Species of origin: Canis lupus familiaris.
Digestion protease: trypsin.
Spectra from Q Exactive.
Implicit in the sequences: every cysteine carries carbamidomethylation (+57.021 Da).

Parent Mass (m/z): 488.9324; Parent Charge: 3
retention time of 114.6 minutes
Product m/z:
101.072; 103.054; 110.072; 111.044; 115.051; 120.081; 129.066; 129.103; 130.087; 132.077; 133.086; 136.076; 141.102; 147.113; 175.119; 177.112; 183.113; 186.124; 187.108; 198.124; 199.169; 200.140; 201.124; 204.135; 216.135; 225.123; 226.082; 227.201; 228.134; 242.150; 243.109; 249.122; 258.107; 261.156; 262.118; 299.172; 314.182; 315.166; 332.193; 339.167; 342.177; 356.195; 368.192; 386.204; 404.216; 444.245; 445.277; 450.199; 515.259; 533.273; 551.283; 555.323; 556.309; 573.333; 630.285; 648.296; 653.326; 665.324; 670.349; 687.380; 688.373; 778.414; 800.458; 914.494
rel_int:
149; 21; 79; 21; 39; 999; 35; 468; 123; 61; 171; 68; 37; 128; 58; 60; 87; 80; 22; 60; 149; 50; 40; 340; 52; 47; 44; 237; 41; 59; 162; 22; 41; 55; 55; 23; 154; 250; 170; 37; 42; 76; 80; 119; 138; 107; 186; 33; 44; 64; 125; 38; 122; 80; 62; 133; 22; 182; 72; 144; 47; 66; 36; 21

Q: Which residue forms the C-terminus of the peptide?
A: Lysine (K)

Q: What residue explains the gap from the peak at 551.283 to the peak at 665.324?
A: The gap comes to 114.041. The residue that fits is asparagine (N), residue mass 114.043.

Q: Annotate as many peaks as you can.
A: 147.113 y_1, 204.135 y_2, 332.193 y_3, 445.277 y_4, 573.333 y_5, 687.380 y_6, 800.458 y_7, 914.494 y_8, 216.135 b_2, 404.216 b_4, 551.283 b_5, 665.324 b_6, 778.414 b_7, 129.103 y_1-H2O, 130.087 y_1-NH3, 186.124 y_2-H2O, 187.108 y_2-NH3, 314.182 y_3-H2O, 315.166 y_3-NH3, 556.309 y_5-NH3, 670.349 y_6-NH3, 198.124 b_2-H2O, 386.204 b_4-H2O, 533.273 b_5-H2O, 648.296 b_6-NH3, 200.140 int NL-CO, 228.134 int NL, 242.150 int QL, 243.109 int NQ, 249.122 int TF, 262.118 int FN, 299.172 int LQG, 342.177 int NLN, 356.195 int LNQ, 450.199 int STFN, 101.072 immonium Q, 120.081 immonium F

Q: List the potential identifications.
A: KSSTFNLNQLQGK, probability 0.99

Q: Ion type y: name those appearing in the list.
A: y1, y2, y3, y4, y5, y6, y7 and y8.

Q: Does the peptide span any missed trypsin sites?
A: It contains 1, located after K1.

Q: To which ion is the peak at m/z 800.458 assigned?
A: m/z 800.458 is due to y_7, that is, the last 7 residues (LNQLQGK), charge 1+.